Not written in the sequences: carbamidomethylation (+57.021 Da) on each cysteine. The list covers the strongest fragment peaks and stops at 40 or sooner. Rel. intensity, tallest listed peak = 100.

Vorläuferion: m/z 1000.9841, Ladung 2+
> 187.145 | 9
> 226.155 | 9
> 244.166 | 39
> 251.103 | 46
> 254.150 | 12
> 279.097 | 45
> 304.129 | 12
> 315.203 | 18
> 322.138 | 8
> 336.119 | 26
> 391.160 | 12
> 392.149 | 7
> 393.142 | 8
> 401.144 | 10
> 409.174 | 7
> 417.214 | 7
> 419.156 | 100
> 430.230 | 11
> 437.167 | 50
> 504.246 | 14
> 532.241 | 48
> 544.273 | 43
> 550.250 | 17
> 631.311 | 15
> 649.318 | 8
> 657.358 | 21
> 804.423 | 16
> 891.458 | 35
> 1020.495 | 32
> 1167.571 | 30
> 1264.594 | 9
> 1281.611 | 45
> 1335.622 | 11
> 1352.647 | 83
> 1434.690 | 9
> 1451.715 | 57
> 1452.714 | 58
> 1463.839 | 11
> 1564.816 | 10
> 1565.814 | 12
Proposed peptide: DYGTIVANFESFINDAPK
Certainty: very high, 99%
Formula: C91H133N21O30; Calculated monoisotopic mass: 1999.9527 Da; Explained intensity: 90%; Bond coverage: 15 of 17; Source protein: Tetratricopeptide repeat-like domain-containing protein (B9G79_08960, A0A1Z3N895); Position in protein: 115-132; Organism: Bdellovibrio bacteriovorus; Observed mass: 1999.954 Da; Order taken from the database: D1-Y2, P17-K18
Fragment matches:
226.155,y2-H2O+
244.166,y2+
251.103,a2+
279.097,b2+
304.129,internal-YGT-H2O
315.203,y3+
322.138,internal-YGT
336.119,b3+
391.160,internal-NFE
409.174,a4+
419.156,b4-H2O+
430.230,y4+
437.167,b4+
532.241,b5-H2O+
544.273,y5+
550.250,b5+
631.311,b6-H2O+
649.318,b6+
657.358,y6+
804.423,y7+
891.458,y8+
1020.495,y9+
1167.571,y10+
1264.594,y11-NH3+
1281.611,y11+
1335.622,y12-NH3+
1352.647,y12+
1434.690,y13-NH3+
1451.715,y13+
1452.714,y13+ 13C

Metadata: Conditions of this sample: organism: Bdellovibrio bacteriovorus; material: cells; extract: whole cell extract; method: Q Exactive, HCD, 120 min gradient. The sample was digested using trypsin. Which fragmentation method? HCD.